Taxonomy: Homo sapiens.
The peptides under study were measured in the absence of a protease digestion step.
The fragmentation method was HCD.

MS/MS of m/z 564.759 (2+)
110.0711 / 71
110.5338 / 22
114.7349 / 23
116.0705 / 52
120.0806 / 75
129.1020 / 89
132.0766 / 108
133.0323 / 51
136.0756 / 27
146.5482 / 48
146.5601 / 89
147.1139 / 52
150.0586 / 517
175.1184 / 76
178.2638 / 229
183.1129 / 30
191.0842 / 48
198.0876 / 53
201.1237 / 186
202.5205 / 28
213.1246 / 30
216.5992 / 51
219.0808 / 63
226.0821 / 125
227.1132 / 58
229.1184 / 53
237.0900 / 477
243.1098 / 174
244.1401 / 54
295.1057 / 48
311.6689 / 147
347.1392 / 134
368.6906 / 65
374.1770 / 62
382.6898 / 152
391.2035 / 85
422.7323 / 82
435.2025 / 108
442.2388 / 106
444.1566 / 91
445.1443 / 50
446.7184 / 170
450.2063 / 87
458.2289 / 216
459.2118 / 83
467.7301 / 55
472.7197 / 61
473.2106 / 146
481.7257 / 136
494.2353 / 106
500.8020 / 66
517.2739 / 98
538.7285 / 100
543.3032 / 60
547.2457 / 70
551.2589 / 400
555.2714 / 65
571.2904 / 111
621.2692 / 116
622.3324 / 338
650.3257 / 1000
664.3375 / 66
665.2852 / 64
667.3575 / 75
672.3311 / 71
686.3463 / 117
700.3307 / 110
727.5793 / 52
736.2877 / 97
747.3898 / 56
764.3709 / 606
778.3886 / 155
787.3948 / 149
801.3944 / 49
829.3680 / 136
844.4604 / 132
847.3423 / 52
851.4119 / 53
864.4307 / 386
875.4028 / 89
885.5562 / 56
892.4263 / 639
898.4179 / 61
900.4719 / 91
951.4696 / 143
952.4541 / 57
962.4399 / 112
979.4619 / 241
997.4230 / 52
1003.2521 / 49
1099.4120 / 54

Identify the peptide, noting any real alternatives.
{"SRYSGVNQSM": "firm, 99%"}

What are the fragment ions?
136.0756 -> immonium Y; 150.0586 -> y1; 219.0808 -> y2-H2O; 227.1132 -> b2-NH3; 237.0900 -> y2; 243.1098 -> internal NQ; 244.1401 -> b2; 347.1392 -> y3-H2O; 374.1770 -> b7-NH3 2+; 382.6898 -> b7 2+; 446.7184 -> b8 2+; 481.7257 -> b9-NH3 2+; 494.2353 -> b4; 551.2589 -> b5; 622.3324 -> a6; 650.3257 -> b6; 764.3709 -> b7; 864.4307 -> a8; 875.4028 -> b8-NH3; 892.4263 -> b8; 951.4696 -> a9; 962.4399 -> b9-NH3; 979.4619 -> b9